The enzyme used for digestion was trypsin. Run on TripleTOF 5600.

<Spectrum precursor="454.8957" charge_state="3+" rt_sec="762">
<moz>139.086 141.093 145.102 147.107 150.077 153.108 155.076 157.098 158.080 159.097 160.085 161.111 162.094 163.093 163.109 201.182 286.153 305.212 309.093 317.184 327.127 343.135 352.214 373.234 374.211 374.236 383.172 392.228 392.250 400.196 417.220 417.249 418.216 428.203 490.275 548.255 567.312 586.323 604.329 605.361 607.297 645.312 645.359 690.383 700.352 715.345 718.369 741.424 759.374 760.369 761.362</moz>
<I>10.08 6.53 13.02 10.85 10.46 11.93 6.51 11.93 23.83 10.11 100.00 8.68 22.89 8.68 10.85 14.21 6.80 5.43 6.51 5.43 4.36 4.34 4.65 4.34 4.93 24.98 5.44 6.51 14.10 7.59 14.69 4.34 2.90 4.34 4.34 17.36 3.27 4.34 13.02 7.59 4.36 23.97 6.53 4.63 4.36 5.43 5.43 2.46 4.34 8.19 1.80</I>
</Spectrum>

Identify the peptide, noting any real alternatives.
1. (+304.21)-SPDNPMNQR, probability 99%

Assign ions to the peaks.
417.220 is y(3) | 548.255 is y(4) | 645.312 is y(5) | 392.250 is b(1) | 604.329 is b(3) | 718.369 is b(4) | 286.153 is y(2)-NH3 | 400.196 is y(3)-NH3 | 586.323 is b(3)-H2O | 700.352 is b(4)-H2O | 305.212 is intact tag

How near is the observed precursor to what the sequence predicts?
The calculated m/z equals 454.8961; accordingly, the error equals -0.9 ppm.